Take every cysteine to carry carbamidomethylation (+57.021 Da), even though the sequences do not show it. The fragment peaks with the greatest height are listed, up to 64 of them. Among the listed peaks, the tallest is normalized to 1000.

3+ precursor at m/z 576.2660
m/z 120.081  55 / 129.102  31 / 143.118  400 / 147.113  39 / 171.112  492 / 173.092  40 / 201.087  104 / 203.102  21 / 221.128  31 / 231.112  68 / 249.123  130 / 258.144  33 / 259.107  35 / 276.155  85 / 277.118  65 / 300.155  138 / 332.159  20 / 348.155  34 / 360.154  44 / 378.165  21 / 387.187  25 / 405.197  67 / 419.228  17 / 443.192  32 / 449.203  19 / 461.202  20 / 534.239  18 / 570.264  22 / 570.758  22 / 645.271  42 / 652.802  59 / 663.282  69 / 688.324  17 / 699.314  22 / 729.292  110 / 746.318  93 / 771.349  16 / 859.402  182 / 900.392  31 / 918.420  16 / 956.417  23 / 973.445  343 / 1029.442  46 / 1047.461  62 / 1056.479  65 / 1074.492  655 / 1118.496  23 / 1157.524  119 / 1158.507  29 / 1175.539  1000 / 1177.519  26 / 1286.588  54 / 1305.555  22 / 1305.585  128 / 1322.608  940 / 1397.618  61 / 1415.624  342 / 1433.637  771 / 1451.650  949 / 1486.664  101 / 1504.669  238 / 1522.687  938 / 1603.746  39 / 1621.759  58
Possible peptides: no confident match
Measured neutral mass: 1725.776 Da

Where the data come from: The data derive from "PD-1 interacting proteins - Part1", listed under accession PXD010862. In terms of species, the sample is from Mus musculus. The sample: material: CD4+ effector T cells; extract: Strep-Tactin affinity purification of PD-1 complexes. Digestion enzyme: trypsin. What were the spectra measured on? Orbitrap Fusion Lumos. Fragment m/z values are singly charged equivalents where a charge could be assigned, and as recorded otherwise.